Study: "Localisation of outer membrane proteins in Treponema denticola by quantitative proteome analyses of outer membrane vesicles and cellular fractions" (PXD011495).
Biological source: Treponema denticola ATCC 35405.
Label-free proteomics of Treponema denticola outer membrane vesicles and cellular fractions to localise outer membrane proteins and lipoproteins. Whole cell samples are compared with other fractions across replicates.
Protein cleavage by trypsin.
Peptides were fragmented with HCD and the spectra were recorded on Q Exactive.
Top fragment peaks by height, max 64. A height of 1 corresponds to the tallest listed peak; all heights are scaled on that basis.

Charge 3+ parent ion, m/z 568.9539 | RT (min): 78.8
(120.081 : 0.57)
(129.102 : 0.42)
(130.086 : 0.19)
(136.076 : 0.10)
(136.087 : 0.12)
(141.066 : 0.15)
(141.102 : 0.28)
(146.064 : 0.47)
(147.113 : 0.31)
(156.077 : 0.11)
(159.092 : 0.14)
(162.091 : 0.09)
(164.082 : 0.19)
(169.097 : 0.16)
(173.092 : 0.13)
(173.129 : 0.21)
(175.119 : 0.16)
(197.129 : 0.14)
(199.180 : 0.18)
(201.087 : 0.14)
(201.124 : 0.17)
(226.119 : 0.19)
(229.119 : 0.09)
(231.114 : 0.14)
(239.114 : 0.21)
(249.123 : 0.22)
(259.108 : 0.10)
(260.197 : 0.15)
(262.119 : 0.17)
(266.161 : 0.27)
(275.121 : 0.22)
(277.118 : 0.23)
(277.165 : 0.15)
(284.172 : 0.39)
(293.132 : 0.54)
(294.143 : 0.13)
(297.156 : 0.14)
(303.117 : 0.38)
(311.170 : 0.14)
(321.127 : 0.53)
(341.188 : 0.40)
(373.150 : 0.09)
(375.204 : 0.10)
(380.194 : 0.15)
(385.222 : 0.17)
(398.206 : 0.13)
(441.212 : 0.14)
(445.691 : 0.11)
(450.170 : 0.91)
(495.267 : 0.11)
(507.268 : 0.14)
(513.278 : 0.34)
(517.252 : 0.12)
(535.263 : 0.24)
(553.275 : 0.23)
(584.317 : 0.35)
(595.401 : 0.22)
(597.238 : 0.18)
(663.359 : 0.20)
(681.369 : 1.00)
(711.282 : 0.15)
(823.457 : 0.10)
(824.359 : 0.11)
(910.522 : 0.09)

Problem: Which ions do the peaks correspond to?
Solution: 147.113 [y1] | 284.172 [y2] | 385.222 [y3] | 513.278 [y5] | 584.317 [y6] | 681.369 [y7] | 341.188 [y7^2+] | 321.127 [b2] | 450.170 [b3] | 597.238 [b4] | 711.282 [b5] | 824.359 [b6] | 129.102 [y1-18] | 130.086 [y1-17] | 266.161 [y2-18] | 495.267 [y5-18] | 663.359 [y7-18] | 303.117 [b2-18] | 146.064 [a1] | 293.132 [a2] | 141.102 [PA-28 internal] | 169.097 [PA internal] | 173.092 [AT internal] | 173.129 [TV-28 internal] | 197.129 [VP internal] | 201.124 [TV internal] | 226.119 [PAG internal] | 239.114 [TH internal] | 249.123 [FE-28 internal] | 259.108 [FE-18 internal] | 262.119 [FN internal] | 277.118 [FE internal] | 297.156 [PAGA internal] | 375.204 [FNL internal] | 398.206 [PAGAT internal] | 535.263 [PAGATH internal] | 120.081 [immonium F]

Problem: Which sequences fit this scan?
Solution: (ac)-MFEFNLTVPAGATHK, 99%